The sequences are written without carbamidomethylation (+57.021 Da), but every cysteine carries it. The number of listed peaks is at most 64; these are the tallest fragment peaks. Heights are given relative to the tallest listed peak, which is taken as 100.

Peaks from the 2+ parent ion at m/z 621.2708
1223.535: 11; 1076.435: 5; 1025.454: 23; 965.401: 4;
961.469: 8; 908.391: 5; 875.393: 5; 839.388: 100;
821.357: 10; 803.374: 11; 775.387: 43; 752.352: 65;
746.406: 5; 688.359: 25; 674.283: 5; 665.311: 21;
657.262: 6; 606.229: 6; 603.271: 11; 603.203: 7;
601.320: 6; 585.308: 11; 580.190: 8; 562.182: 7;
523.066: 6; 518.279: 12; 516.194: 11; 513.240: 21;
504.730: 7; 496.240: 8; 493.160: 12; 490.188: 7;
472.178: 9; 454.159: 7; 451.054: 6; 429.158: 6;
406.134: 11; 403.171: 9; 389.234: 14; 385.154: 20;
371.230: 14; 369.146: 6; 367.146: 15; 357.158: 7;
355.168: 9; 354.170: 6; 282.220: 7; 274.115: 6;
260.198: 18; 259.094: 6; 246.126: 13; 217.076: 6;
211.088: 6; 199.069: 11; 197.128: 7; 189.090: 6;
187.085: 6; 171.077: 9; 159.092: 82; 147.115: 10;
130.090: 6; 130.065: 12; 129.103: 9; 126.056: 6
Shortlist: {"ESWSSM(ox)EEIK": 0.99}
Elemental formula: C52H80N12O21S; Precursor mass error: -0.9 ppm; Explained intensity: 61%; Order not fixed by the main ion series: E1-S2
Annotated peaks: 129.10 (y1-H2O), 147.12 (y1), 159.09 (immonium W), 189.09 (a2), 199.07 (b2-H2O), 259.09 (internal EE), 260.20 (y2), 371.23 (y3-H2O), 385.15 (b3-H2O), 389.23 (y3), 472.18 (b4-H2O), 490.19 (b4), 493.16 (internal SM(ox)EE), 504.73 (y8-NH3++), 513.24 (y8++), 518.28 (y4), 601.32 (y5-CH4SO), 665.31 (y5), 752.35 (y6), 775.39 (y7-CH4SO), 821.36 (y7-H2O), 839.39 (y7), 1025.45 (y8)

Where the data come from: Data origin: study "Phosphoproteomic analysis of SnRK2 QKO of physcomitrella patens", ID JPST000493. The study looks for phosphoproteins that act downstream of SnRK2 protein kinases in abscisic acid (ABA) signalling in the moss Physcomitrella patens. Phosphoproteomes of a SnRK2 quadruple knockout mutant were measured by label-free LC-MS/MS, presumably alongside wild type. Experimental condition: organism: Physcomitrella patens. enzyme=trypsin. Measurements were performed with TripleTOF 5600 as the instrument.